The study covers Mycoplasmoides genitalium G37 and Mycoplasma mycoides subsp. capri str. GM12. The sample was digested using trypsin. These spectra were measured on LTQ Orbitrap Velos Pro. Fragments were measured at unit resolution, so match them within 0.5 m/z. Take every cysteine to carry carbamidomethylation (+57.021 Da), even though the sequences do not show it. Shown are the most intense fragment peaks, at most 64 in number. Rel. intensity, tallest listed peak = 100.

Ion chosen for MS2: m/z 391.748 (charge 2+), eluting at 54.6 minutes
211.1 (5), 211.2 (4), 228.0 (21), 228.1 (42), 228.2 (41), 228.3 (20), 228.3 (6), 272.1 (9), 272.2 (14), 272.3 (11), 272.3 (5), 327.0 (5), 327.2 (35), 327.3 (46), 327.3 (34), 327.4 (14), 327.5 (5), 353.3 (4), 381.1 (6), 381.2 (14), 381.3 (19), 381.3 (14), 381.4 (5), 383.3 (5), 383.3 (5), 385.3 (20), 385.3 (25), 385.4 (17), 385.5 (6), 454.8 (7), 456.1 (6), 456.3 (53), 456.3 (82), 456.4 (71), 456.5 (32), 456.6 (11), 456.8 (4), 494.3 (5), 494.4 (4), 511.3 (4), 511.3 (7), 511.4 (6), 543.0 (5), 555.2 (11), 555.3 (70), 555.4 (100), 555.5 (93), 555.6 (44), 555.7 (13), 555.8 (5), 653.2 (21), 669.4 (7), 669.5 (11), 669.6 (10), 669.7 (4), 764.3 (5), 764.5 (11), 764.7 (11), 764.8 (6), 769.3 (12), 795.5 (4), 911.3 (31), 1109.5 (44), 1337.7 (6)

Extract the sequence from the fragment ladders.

For precursor m/z 391.748 and charge 2+: neutral mass 781.481 Da.

Here is the y series, read from the C-terminus and starting from water plus a proton (19.018):
y2 272.2: +253.2 = a gap that could be P + R
y3 385.3: +113.1 = L/I
y4 456.3: +71.0 = A
y5 555.4: +99.1 = V
y6 669.5: +114.1 = N
Mass difference, last y ion to MH+: 113.0 = L/I

Series: b; read from: N-terminus; start: a proton (1.007):
b2 228.1: +227.1 = a gap that could be A + R, or K/Q + V, or L/I + N
b3 327.3: +99.2 = V
b5 511.3: +184.0 = a gap that could be A + L/I, or P + S
From the final b ion to the full peptide (MH+, water subtracted): 253.2 = a gap that could be P + R

The steps fix LNVAL{253.2}, where a mass stands for residues that they leave open. Read L as L or I.

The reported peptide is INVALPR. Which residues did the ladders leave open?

- PR: calculated 253.154, observed 253.2
Whole peptide: calculated 781.481 Da, measured 781.481.

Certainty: confident, 99%
What each peak is: b2-NH3 (211.1); b2 (228.1); y2 (272.2); b3 (327.3); b4-NH3 (381.3); y3 (385.3); y4 (456.3); b5-NH3 (494.3); b5 (511.3); y5 (555.4); y6 (669.5)